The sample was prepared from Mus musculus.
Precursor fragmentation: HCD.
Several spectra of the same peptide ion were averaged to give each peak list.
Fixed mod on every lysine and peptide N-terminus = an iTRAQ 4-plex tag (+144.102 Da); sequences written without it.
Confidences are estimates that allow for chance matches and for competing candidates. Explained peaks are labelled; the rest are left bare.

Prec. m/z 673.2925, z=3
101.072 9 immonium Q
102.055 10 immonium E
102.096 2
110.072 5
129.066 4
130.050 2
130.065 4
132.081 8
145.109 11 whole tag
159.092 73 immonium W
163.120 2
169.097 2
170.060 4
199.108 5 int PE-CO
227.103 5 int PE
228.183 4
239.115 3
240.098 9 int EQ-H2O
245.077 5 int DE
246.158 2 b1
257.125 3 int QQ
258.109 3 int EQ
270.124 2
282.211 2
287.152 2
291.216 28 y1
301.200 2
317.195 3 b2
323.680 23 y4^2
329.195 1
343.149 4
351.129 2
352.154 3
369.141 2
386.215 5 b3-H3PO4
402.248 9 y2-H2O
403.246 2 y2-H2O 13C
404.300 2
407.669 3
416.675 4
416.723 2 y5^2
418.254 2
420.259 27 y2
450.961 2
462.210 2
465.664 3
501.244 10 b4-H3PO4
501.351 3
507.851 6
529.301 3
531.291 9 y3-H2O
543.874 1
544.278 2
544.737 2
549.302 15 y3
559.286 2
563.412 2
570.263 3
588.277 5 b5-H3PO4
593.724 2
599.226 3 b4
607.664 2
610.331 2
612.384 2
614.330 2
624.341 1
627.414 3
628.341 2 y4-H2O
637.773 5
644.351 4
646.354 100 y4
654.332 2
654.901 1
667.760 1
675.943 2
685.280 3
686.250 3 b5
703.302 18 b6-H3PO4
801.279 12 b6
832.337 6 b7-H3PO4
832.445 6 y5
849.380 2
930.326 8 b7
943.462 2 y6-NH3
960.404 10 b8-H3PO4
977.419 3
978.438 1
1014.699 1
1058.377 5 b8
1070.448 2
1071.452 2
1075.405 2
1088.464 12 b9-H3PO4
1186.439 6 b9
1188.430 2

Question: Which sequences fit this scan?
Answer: TAS[Phospho]DSDEQQWPEEK
Probability: 0.95

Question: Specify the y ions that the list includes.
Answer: y1, y2, y3, y4 and y5.

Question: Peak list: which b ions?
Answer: b1, b2, b4, b5, b6, b7, b8 and b9.

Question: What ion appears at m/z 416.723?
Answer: m/z 416.723, ion y5^2, the last 5 residues (WPEEK), charge 2+.